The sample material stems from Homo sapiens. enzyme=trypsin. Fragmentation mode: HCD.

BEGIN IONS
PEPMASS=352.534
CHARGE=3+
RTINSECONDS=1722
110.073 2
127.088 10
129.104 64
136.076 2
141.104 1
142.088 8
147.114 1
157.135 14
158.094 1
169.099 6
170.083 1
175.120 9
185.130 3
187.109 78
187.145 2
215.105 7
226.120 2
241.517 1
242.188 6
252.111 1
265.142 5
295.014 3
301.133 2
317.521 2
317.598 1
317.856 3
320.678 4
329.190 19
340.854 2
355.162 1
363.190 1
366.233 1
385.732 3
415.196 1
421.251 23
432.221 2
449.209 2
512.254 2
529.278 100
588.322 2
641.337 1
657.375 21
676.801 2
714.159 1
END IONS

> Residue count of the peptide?
Residues: 9.

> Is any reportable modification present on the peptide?
Negative.

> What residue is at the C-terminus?
R, arginine.

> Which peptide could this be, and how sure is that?
DVALKPQER (confident)

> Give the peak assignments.
157.135 (int(AL-CO)) | 158.094 (y1-NH3) | 175.120 (y1) | 185.130 (int(AL)) | 187.109 (a2) | 215.105 (b2) | 226.120 (int(PQ)) | 242.188 (int(LK)) | 265.142 (y4++) | 320.678 (y5-NH3++) | 329.190 (y5++) | 355.162 (int(PQE)) | 385.732 (y6++) | 415.196 (y3-NH3) | 421.251 (y7++) | 432.221 (y3) | 512.254 (y4-NH3) | 529.278 (y4) | 657.375 (y5)

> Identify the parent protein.
Autism susceptibility gene 2 protein (AUTS2, Q8WXX7), residues 105 to 113.